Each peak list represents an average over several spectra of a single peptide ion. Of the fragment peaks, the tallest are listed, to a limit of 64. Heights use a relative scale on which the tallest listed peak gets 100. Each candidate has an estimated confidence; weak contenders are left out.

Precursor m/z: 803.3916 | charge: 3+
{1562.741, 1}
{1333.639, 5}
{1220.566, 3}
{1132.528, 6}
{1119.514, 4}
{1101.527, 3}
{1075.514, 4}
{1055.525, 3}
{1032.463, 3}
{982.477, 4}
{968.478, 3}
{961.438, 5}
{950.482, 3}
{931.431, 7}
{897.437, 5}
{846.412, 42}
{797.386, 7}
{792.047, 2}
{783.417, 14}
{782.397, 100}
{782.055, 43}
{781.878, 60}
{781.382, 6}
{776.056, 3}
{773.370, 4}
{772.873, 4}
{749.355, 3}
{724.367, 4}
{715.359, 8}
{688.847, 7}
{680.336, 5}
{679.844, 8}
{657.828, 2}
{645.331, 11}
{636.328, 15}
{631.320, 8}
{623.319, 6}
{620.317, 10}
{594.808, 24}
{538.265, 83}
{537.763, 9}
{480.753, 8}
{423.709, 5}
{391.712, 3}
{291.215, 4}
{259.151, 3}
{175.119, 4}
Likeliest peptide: (itraq4)-NADNK(itraq4)EDLTSADPEGQIM(ox)R, probability 0.99
PTMs: an iTRAQ 4-plex tag on the N-terminus, an iTRAQ 4-plex tag on K5 and oxidation on M18
Elemental formula: C92[13C]6H162N28[15N]2O38S
Explained intensity: 88%
Cleavages seen: 12 of 18
Protein: Glycophorin-binding protein 130 (GBP130, Q8I6U8)
Fragment matches: [(175.119, "y(1)"), (259.151, "b(1)"), (391.712, "y(7)-CH4SO^2"), (423.709, "y(7)^2"), (480.753, "b(6)^2"), (538.265, "b(7)^2"), (594.808, "b(8)^2"), (620.317, "y(5)"), (631.320, "int. DNK(itraq4)E"), (636.328, "b(9)-H2O^2"), (645.331, "b(9)^2"), (679.844, "b(10)-H2O^2"), (680.336, "b(10)-NH3^2"), (688.847, "b(10)^2"), (715.359, "b(11)-H2O^2"), (724.367, "b(11)^2"), (749.355, "y(6)"), (772.873, "b(12)-H2O^2"), (773.370, "b(12)-NH3^2"), (781.878, "b(12)^2"), (782.055, "p-CH4SO^3"), (782.397, "p-CH4SO^3 iso1"), (797.386, "p-H2O^3"), (846.412, "y(7)"), (897.437, "y(8)-CH4SO"), (950.482, "y(16)-CH4SO^2"), (961.438, "y(8)"), (968.478, "y(9)-CH4SO"), (982.477, "y(16)^2"), (1075.514, "b(7)"), (1119.514, "y(10)"), (1220.566, "y(11)"), (1333.639, "y(12)"), (1562.741, "b(12)")]

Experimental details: In terms of species, the sample is from Plasmodium falciparum. Method used for fragmentation: HCD.